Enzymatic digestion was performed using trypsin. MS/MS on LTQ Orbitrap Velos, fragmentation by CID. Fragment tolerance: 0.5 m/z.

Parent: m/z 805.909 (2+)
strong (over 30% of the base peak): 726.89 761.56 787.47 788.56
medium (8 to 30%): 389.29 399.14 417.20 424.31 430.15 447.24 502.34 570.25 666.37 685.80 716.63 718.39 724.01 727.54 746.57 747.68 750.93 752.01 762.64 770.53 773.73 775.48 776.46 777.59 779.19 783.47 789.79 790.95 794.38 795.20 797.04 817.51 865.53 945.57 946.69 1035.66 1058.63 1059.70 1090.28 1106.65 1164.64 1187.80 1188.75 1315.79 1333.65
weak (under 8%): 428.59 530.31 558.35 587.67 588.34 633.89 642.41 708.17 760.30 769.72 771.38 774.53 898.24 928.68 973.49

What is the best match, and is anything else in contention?
ASHQEIQAGIESVNK
Chance of being right: 99%

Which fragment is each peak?
b(4) = 424.31; y(4) = 447.24; y(5)-H2O = 558.35; b(6) = 666.37; y(13)++ = 726.89; y(7) = 746.57; y(14)-H2O++ = 761.56; y(14)++ = 770.53; b(7)-H2O = 776.46; b(7)-H2O isotope = 777.59; b(7) = 794.38; precursor-H2O++ = 797.04; y(8) = 817.51; b(8) = 865.53; y(9)-NH3 = 928.68; y(9) = 945.57; y(9) isotope = 946.69; b(10) = 1035.66; y(10) = 1058.63; y(10) isotope = 1059.70; b(11) = 1164.64; y(11) = 1187.80; y(11) isotope = 1188.75; y(12) = 1315.79; b(13)-NH3 = 1333.65

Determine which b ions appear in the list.
b4, b6, b7, b8, b10 and b11.

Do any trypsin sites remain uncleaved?
None.

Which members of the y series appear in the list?
y4, y7, y8, y9, y10, y11, y12, y13 and y14.